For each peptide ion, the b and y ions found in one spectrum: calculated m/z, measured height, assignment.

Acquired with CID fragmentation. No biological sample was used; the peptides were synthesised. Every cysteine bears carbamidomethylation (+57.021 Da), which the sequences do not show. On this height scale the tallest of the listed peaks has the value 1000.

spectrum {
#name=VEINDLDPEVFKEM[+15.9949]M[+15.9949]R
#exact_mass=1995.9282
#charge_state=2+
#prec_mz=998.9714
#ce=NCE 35
m/z,height,Ion
456.25,12,b4+
571.27,145,b5+
598.23,48,y4+
599.78,60,y9++
684.36,48,b6+
700.36,24,b12++
713.84,48,y11++
726.33,36,y5+
764.88,24,b13++
771.35,48,y12++
799.38,398,b7+
828.37,36,y13++
873.40,84,y6+
884.92,181,y14++
896.44,12,b8+
911.92,12,b15++
949.44,24,y15++
972.46,60,y7+
1025.48,24,b9+
1124.55,48,b10+
1198.56,1000,y9+
1271.62,24,b11+
1313.59,96,y10+
1426.67,60,y11+
1528.75,24,b13+
}

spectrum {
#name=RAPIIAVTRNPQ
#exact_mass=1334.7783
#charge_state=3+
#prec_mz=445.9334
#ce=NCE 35
m/z,height,Ion
276.19,316,b5++
311.71,1000,b6++
358.17,211,y3+
361.24,526,b7++
393.22,368,y7++
411.76,53,b8++
438.28,474,b4+
551.37,895,b5+
554.83,53,y10++
595.36,105,b11++
615.32,263,y5+
622.40,474,b6+
714.39,263,y6+
785.43,158,y7+
}

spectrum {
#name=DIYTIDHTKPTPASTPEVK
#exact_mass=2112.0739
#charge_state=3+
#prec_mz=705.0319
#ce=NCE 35
m/z,height,Ion
229.12,50,b2+
246.18,140,y2+
330.68,20,y6++
392.18,50,b3+
414.73,270,y8++
465.25,20,y9++
472.28,50,y4+
493.23,70,b4+
513.78,130,y10++
544.27,10,b9++
573.32,20,y5+
577.82,60,y11++
606.31,20,b5+
628.35,40,y12++
643.32,70,b11++
660.36,110,y6+
691.85,10,b12++
696.88,220,y13++
721.34,20,b6+
727.37,10,b13++
731.39,70,y7+
754.39,270,y14++
770.89,10,b14++
810.93,260,y15++
821.41,50,b15++
828.45,500,y8+
858.40,50,b7+
861.46,470,y16++
869.94,40,b16++
929.49,40,y9+
934.46,1000,b17++
942.99,930,y17++
959.45,70,b8+
983.99,80,b18++
1026.55,230,y10+
1087.54,230,b9+
1154.64,10,y11+
1285.64,40,b11+
}

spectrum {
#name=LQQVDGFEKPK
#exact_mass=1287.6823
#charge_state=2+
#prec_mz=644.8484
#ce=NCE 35
m/z,height,Ion
242.15,310,b2+
244.17,220,y2+
353.20,70,y6++
370.21,310,b3+
372.26,210,y3+
410.71,20,y7++
460.25,20,y8++
469.28,150,b4+
501.30,100,y4+
524.28,310,y9++
571.80,60,b10++
584.30,390,b5+
588.31,210,y10++
705.39,1000,y6+
788.39,110,b7+
820.42,770,y7+
917.44,250,b8+
919.49,630,y8+
1045.53,170,b9+
1047.55,990,y9+
1142.58,30,b10+
}

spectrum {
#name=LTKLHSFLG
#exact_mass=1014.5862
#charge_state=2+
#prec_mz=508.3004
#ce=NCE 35
m/z,height,Ion
189.12,80,y2+
215.14,90,b2+
336.19,20,y3+
343.23,20,b3+
401.23,100,y7++
414.24,250,b7++
423.22,50,y4+
451.76,150,y8++
456.32,350,b4+
470.78,1000,b8++
560.28,90,y5+
593.38,180,b5+
673.37,70,y6+
680.41,60,b6+
801.46,190,y7+
827.48,190,b7+
902.51,60,y8+
}

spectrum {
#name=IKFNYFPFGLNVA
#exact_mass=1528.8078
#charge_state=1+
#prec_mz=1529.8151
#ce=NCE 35
m/z,height,Ion
620.34,36,y6+
666.36,107,b5+
717.39,643,y7+
813.43,303,b6+
864.46,286,y8+
910.48,71,b7+
1027.52,54,y9+
1057.55,268,b8+
1114.57,179,b9+
1141.57,36,y10+
1227.66,607,b10+
1288.64,71,y11+
1341.70,339,b11+
1416.73,89,y12+
1440.77,1000,b12+
}

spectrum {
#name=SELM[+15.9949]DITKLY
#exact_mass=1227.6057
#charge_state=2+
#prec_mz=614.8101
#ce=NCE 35
m/z,height,Ion
182.08,180,y1+
217.08,50,b2+
295.17,250,y2+
330.17,30,b3+
423.26,130,y3+
450.23,20,y7++
467.73,390,b8++
477.20,70,b4+
506.77,210,y8++
524.31,860,y4+
571.29,20,y9++
592.23,100,b5+
637.39,30,y5+
705.31,210,b6+
752.42,80,y6+
806.36,230,b7+
899.45,70,y7+
934.46,740,b8+
1012.54,70,y8+
1047.54,1000,b9+
}